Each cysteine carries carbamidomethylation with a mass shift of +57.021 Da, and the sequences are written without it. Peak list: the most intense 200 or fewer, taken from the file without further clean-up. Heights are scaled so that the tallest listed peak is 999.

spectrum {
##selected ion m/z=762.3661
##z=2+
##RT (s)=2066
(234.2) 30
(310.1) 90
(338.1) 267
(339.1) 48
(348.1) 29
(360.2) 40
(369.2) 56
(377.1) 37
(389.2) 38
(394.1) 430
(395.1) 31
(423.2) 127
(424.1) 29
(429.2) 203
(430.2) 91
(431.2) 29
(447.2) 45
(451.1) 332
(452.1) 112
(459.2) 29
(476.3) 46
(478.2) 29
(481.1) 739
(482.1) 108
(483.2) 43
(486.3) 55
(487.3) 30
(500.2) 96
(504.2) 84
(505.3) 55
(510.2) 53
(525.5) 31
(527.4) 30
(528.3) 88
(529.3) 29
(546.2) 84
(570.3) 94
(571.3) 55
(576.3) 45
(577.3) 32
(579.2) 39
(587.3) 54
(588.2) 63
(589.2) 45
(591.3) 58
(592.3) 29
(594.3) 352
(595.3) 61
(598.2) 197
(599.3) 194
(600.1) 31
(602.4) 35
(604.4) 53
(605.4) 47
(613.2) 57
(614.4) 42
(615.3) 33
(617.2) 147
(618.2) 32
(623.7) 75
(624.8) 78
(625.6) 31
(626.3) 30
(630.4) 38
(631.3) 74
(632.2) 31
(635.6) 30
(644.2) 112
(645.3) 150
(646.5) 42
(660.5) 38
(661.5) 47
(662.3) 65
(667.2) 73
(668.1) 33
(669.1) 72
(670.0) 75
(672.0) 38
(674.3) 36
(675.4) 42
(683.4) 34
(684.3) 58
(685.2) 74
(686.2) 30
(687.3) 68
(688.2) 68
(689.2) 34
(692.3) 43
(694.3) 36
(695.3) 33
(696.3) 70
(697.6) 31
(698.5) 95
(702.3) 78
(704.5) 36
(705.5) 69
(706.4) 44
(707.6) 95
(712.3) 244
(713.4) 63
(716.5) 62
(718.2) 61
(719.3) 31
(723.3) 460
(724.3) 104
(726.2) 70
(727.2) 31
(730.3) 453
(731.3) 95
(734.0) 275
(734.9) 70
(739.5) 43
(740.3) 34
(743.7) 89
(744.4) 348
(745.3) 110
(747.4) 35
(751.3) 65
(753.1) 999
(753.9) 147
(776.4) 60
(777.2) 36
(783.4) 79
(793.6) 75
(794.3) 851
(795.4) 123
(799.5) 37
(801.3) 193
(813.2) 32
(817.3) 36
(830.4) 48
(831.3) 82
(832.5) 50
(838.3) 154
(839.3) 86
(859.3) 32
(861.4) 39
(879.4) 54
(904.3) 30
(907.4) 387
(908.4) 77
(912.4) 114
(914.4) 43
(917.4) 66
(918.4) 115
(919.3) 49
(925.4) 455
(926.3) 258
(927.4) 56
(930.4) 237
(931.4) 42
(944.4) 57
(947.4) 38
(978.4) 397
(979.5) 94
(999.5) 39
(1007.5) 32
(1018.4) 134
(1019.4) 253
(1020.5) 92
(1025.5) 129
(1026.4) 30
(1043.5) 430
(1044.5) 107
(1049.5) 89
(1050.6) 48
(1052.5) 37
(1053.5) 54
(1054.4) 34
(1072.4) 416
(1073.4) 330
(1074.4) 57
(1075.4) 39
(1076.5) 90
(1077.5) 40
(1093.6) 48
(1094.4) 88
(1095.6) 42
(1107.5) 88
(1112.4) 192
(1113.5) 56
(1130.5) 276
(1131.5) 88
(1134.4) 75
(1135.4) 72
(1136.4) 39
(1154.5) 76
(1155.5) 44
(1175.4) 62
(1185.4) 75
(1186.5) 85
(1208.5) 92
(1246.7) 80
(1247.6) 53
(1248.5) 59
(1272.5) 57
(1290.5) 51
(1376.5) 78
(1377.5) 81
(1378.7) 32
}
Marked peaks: y2 (234.2), y3 (394.1), y4 (481.1), y5 (594.3), y6 (723.3), y7 (794.3), y8 (907.4), y9 (978.4), y10 (1107.5), y11 (1208.5), b5 (546.2), b6 (617.2), b7 (730.3), b8 (801.3), b9 (930.4), b10 (1043.5), b11 (1130.5), b12 (1290.5), b13 (1377.5), y3-NH3 (377.1), b5-H2O (528.3), b7-H2O (712.3), b8-H2O (783.4), b9-H2O (912.4), b10-H2O (1025.5), b11-H2O (1112.4), b12-H2O (1272.5), parent-H2O²⁺ (753.1), y3 isotope (395.1), y4 isotope (482.1), b5-H2O isotope (529.3), y5 isotope (595.3), b6 isotope (618.2), b7-H2O isotope (713.4), y6 isotope (724.3), b7 isotope (731.3), y7 isotope (795.4), y8 isotope (908.4), b9 isotope (931.4), y9 isotope (979.5), b10-H2O isotope (1026.4), b10 isotope (1044.5), b11-H2O isotope (1113.5), b11 isotope (1131.5), b13 isotope (1378.7)
Match: VSETEAIAELSCSK
Confidence in the match: 99%
PTMs: only the fixed ones; Matched intensity: 43%; Cleavages seen: 11 of 13; Specificity: one end was not made by the enzyme; Order not shown by the fragments: V1-E3

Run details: How were the spectra acquired? On Orbitrap Fusion ETD, using CID. Low-resolution MS/MS; allow 0.5 m/z on fragment masses. These are synthetic peptides, not a digest.